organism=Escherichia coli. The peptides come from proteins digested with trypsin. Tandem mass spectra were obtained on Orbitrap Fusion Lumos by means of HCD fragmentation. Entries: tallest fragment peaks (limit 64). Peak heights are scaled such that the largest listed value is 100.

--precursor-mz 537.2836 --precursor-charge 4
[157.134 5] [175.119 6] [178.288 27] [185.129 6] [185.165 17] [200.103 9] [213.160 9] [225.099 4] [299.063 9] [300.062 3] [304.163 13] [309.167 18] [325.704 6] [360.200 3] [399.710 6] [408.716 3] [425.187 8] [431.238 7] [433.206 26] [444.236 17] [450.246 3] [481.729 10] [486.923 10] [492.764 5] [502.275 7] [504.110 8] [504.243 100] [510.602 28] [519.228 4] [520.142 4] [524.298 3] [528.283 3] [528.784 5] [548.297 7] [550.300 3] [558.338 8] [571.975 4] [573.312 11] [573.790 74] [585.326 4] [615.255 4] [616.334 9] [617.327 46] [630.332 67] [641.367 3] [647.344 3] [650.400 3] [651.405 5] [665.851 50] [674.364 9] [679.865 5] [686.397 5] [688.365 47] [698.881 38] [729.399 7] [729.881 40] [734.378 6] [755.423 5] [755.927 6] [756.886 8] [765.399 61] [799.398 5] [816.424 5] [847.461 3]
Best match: HSFNEPHILAIAQAIAEER
Chance of being right: 99%
Alternative assignments: -
Chemical formula: C95H148N28O29
Theoretical neutral mass: 2145.0967 Da
Intensity explained: 73%
Protein match: Phosphoglucomutase (pgm, P36938)
Position in protein: 54-72
Species: Escherichia coli
Order not shown by the fragments: H1-S2, F3-E5, P6-H7, L9-A10
Ion assignments:
175.119 → y1
304.163 → y2
433.206 → y3
504.243 → y4
617.327 → y5
309.167 → y5^2
688.365 → y6
816.424 → y7
408.716 → y7^2
444.236 → y8^2
225.099 → b2
615.255 → b5
425.187 → b7^2
481.729 → b8^2
573.790 → b10^2
630.332 → b11^2
665.851 → b12^2
729.881 → b13^2
486.923 → b13^3
765.399 → b14^2
510.602 → b14^3
548.297 → b15^3
571.975 → b16^3
799.398 → y7-17
399.710 → y7-18^2
756.886 → b14-17^2
157.134 → internal LA-28
185.129 → internal LA
200.103 → internal AQ